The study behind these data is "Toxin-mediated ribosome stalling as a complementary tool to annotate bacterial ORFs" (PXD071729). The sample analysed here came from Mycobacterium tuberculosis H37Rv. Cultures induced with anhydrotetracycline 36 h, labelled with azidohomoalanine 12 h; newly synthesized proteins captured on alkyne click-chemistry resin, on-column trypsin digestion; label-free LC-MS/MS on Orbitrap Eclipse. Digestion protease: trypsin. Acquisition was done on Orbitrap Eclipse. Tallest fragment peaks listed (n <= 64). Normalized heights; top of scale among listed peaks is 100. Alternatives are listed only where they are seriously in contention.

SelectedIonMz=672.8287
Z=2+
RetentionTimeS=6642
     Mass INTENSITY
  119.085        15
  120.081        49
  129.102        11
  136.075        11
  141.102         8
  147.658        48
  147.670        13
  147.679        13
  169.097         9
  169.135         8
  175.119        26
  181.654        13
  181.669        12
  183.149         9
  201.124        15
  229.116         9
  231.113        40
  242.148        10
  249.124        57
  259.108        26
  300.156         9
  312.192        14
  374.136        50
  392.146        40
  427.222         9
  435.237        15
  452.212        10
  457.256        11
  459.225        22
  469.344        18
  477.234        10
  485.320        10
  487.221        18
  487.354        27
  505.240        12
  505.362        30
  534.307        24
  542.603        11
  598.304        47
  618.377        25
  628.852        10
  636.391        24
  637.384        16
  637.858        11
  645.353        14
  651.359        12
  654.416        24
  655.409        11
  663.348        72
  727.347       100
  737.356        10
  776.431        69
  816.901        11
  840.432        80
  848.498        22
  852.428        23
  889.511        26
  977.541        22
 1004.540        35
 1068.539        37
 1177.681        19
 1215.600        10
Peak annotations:
120.081,immonium F
136.075,immonium Y
175.119,y1
249.124,a2
259.108,b2-H2O
374.136,b3-H2O
392.146,b3
435.237,y3
487.221,b4-H2O
534.307,y4-CH4SO
598.304,y4
663.348,y5-CH4SO
727.347,y5
776.431,y6-CH4SO
840.432,y6
889.511,y7-CH4SO
1004.540,y8-CH4SO
1068.539,y8
1215.600,y9
Candidate peptides:
#1 EFDLLEYLM[Oxidation]R - 0.99
Modified residues: oxidation on M9
Formula: C61H93N13O19S
Error: -0.2 ppm
Explained intensity: 54%
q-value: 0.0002
Species: Mycobacterium tuberculosis
Residues whose order the peaks leave open: L8-M9